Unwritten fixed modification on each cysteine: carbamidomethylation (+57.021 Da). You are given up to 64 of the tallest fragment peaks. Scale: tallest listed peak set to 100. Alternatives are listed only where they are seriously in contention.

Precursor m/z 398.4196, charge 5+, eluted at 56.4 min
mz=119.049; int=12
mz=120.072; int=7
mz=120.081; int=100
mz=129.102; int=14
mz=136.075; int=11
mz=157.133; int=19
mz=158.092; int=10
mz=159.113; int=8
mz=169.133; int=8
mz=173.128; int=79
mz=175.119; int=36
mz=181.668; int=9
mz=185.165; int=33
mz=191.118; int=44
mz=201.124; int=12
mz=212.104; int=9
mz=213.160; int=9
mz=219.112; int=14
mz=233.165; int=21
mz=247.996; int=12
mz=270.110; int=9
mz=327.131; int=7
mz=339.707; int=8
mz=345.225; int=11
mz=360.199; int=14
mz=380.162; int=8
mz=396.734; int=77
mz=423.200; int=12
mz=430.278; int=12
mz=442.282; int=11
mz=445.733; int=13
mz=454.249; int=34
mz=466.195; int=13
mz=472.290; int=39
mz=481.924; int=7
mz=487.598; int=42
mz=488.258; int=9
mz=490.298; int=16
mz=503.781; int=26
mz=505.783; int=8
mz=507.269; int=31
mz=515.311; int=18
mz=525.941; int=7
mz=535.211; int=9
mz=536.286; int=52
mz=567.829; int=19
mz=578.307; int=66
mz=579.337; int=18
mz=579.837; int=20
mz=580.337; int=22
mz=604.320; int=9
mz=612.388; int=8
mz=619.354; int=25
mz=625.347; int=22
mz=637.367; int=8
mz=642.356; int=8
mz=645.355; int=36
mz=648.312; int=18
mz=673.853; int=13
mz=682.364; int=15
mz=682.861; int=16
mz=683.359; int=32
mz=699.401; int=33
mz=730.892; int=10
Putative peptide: LVSLDPNDKVN[+0.9840]GRPHGLR (confidence 0.99)
Modified residues: deamidation on N11
Molecular formula: C85H142N28O27
Monoisotopic mass: 1987.0599 Da
Mass error: +0.9 ppm
Cleavages seen: 11 of 17
From protein: Glutamate synthase [NADPH] large chain (gltB, P96218)
Protein's organism: Mycobacterium tuberculosis
Neutral mass: 1987.062 Da
Order not shown by the fragments: L1-V2, S3-L4, N7-D8, G12-R13, P14-H15, G16-L17
Fragment matches: y(1) 175.119; y(3) 345.225; y(5) 579.337; y(7)^2 396.734; y(8)^2 454.249; y(9)^2 503.781; y(10)^2 567.829; y(12)^2 682.364; y(13)^2 730.892; y(13)^3 487.598; y(14)^3 525.941; b(2) 213.160; y(1)-NH3 158.092; y(8)-NH3^2 445.733; y(12)-NH3^2 673.853; a(2) 185.165; int(DPN) 327.131; y(12)^2 13C 682.861

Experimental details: Material from Mycobacterium tuberculosis H37Rv was analysed. The digesting enzyme was trypsin. Mass spectrometer used: Orbitrap Eclipse.